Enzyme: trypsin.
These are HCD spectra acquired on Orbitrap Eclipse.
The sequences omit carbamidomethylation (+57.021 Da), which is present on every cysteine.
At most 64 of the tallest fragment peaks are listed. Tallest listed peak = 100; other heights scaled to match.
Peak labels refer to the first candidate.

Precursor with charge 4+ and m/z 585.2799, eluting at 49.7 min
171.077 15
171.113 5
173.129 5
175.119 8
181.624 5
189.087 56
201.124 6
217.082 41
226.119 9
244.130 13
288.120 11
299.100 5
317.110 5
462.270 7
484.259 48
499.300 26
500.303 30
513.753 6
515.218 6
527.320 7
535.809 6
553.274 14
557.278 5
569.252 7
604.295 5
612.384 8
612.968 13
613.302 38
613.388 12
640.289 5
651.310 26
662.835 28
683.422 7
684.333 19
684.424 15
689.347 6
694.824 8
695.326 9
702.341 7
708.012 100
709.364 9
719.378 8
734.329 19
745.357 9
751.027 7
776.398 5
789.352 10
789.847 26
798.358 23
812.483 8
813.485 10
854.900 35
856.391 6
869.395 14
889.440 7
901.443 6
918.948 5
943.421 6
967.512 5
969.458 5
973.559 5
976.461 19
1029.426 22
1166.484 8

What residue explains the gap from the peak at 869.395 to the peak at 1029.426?
Here the gap is 160.031, a match for cysteine (C) with carbamidomethylation with its residue mass of 160.031.

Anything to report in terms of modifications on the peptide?
No.

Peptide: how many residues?
The peptide has 20 residues.

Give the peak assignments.
y18^3: 708.012
a2: 189.087
b2: 217.082
y14^2: 854.900
y16^3: 651.310
y13-NH3^2: 789.847
y13^2: 798.358
y8: 1029.426
y16^2: 976.461
y17^3: 684.333
y12^2: 734.329
y4: 553.274
y7: 869.395
y15^3: 612.968
int DK: 244.130
b3: 288.120
y13-H2O^2: 789.352
y6: 709.364
y9: 1166.484
y1: 175.119
y19^3: 751.027
int VT: 201.124
y8^2: 515.218
y15^2: 918.948
int AV: 171.113
y10^2: 640.289
int VT-CO: 173.129

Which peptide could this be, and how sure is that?
1. SEAVDKIQSTLHCCGVTNYR	very strong, 99%